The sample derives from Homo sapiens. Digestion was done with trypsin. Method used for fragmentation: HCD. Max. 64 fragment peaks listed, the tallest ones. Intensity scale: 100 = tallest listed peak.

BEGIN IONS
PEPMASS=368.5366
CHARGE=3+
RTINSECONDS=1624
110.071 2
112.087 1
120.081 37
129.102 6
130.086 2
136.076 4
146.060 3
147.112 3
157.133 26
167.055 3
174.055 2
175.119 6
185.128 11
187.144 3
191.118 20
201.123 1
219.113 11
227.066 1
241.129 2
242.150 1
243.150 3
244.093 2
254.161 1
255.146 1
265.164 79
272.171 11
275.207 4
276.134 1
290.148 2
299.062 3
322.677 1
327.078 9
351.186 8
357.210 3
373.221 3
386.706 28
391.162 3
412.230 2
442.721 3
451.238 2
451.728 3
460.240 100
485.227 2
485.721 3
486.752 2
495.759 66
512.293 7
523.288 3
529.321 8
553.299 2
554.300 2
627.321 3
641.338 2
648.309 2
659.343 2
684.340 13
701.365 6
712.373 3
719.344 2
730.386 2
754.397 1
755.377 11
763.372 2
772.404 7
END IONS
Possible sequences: {"LAFAGDTRPR": "confident"}
PTMs: none
Error: -0.3 ppm
Share of listed intensity explained: 85%
Cleavages seen: 8 of 9
Protein: HLA class II histocompatibility antigen, DR beta 3 chain (HLA-DRB3, P79483)
Taxon: Homo sapiens
Residues whose order the peaks leave open: T7-R8
Fragment ions: 112.087 is immonium R-NH3 | 120.081 is immonium F | 157.133 is a2 | 175.119 is y1 | 185.128 is b2 | 191.118 is int(AF-CO) | 219.113 is int(AF) | 244.093 is int(AGD) | 254.161 is y2-H2O | 255.146 is y2-NH3 | 265.164 is y4^2 | 272.171 is y2 | 276.134 is int(FAG) | 290.148 is int(AFA) | 322.677 is y5^2 | 351.186 is y6^2 | 386.706 is y7^2 | 391.162 is int(FAGD) | 451.238 is y8-H2O^2 | 451.728 is y8-NH3^2 | 460.240 is y8^2 | 486.752 is y9-H2O^2 | 495.759 is y9^2 | 512.293 is y4-NH3 | 529.321 is y4 | 627.321 is y5-NH3 | 684.340 is y6-NH3 | 701.365 is y6 | 754.397 is y7-H2O | 755.377 is y7-NH3 | 772.404 is y7